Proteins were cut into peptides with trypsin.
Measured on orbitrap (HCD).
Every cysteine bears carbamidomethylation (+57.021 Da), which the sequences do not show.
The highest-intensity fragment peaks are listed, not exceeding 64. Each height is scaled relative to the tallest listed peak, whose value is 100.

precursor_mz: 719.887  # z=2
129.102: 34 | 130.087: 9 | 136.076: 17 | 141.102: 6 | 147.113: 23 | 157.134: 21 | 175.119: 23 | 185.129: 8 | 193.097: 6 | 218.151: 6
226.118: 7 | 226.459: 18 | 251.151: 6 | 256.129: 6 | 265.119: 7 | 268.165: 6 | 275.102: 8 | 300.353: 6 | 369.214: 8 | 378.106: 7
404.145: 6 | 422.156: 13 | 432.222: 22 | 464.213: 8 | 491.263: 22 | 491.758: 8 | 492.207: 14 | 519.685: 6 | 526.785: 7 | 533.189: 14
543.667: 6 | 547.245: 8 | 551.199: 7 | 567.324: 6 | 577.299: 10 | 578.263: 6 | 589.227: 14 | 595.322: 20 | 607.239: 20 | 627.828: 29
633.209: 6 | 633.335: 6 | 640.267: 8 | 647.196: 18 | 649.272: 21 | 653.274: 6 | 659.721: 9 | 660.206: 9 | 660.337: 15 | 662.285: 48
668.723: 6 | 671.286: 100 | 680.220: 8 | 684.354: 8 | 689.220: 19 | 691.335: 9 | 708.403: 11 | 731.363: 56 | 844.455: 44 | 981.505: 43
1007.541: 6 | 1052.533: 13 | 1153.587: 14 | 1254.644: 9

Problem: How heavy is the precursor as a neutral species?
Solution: 1437.759 Da = 2 × (m/z − 1.00728).

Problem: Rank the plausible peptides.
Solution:
- AITTAHLALDAADR 0.99

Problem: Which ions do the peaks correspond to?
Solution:
* 157.134 = a2
* 175.119 = y1
* 185.129 = b2
* 251.151 = int. HL
* 268.165 = b3-H2O
* 369.214 = b4-H2O
* 432.222 = y4
* 491.263 = y9^2+
* 526.785 = y10^2+
* 547.245 = y5
* 567.324 = a6
* 577.299 = y11^2+
* 595.322 = b6
* 627.828 = y12^2+
* 660.337 = y6
* 684.354 = y13^2+
* 708.403 = b7
* 731.363 = y7
* 844.455 = y8
* 981.505 = y9
* 1007.541 = b10
* 1052.533 = y10
* 1153.587 = y11
* 1254.644 = y12

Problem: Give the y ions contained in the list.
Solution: y1, y4, y5, y6, y7, y8, y9, y10, y11, y12 and y13.